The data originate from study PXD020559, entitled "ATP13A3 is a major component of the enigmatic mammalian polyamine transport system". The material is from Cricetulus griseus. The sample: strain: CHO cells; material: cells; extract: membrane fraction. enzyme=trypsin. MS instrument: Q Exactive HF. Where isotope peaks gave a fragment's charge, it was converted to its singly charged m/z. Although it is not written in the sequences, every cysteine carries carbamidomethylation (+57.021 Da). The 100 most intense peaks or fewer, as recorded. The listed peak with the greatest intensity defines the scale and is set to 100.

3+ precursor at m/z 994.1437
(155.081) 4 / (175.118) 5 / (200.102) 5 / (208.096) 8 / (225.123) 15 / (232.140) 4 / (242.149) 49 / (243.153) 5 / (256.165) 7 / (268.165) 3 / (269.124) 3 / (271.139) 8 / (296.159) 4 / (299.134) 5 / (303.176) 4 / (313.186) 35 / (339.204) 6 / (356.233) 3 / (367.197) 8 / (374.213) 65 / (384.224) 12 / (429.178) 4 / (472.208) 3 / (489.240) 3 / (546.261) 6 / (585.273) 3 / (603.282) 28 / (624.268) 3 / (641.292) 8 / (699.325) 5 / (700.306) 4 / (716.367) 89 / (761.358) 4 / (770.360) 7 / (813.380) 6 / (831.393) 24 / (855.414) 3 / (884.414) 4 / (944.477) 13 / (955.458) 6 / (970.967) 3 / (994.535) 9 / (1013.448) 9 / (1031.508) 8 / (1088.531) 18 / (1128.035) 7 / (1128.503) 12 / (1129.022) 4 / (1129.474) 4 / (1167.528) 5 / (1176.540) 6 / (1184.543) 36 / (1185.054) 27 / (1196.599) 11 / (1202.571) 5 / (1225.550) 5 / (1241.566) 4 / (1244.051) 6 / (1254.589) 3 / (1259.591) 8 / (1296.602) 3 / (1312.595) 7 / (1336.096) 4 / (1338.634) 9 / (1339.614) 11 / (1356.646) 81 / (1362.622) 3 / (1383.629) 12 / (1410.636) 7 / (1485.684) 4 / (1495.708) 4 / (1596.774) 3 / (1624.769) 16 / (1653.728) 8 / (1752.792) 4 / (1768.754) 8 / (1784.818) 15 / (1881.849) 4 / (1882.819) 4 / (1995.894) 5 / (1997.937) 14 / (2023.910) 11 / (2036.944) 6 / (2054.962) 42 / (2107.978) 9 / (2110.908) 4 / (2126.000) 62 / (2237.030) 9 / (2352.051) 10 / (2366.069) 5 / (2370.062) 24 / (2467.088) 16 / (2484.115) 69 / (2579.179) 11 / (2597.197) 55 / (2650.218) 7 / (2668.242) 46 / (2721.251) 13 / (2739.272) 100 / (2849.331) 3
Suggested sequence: LQAALDNEAGGRPAMEPGNGSLDLGGDAAGR
Reliability: firm
Elemental formula: C121H198N40O46S
Bonds covered: 25 of 30
Protein match: Heterogeneous nuclear ribonucleoprotein U (Hnrnpu, A0A8C2MT42)
Residues: 38-68
Protein's organism: Cricetulus griseus
Observed mass: 2979.409 Da
Peaks accounted for: 155.081 is int PG; 175.118 is y1; 200.102 is int QA; 225.123 is b2-NH3; 232.140 is y2; 242.149 is b2; 243.153 is b2 iso1; 256.165 is int AAL; 269.124 is int PGN; 271.139 is int QAA; 296.159 is b3-NH3; 303.176 is y3; 313.186 is b3; 367.197 is b4-NH3; 374.213 is y4; 384.224 is b4; 429.178 is int PAME; 472.208 is y5-NH3; 489.240 is y5; 546.261 is y6; 585.273 is y7-H2O; 603.282 is y7; 716.367 is y8; 813.380 is y9-H2O; 831.393 is y9; 855.414 is b8; 944.477 is y10; 970.967 is y20^2; 1031.508 is y11; 1088.531 is y12; 1176.540 is y25-NH3^2; 1196.599 is b12; 1202.571 is y13; 1259.591 is y14; 1338.634 is y15-H2O; 1339.614 is b28^2; 1356.646 is y15; 1485.684 is y16; 1596.774 is a16; 1624.769 is b16; 1784.818 is y19; 1997.937 is y21; 2036.944 is b21; 2054.962 is y22; 2107.978 is y23-H2O; 2126.000 is y23; 2237.030 is y24-H2O; 2352.051 is y25-NH3; 2467.088 is y26-NH3; 2484.115 is y26; 2579.179 is y27-H2O; 2597.197 is y27; 2650.218 is y28-H2O; 2668.242 is y28; 2721.251 is y29-H2O; 2739.272 is y29; 2849.331 is y30-H2O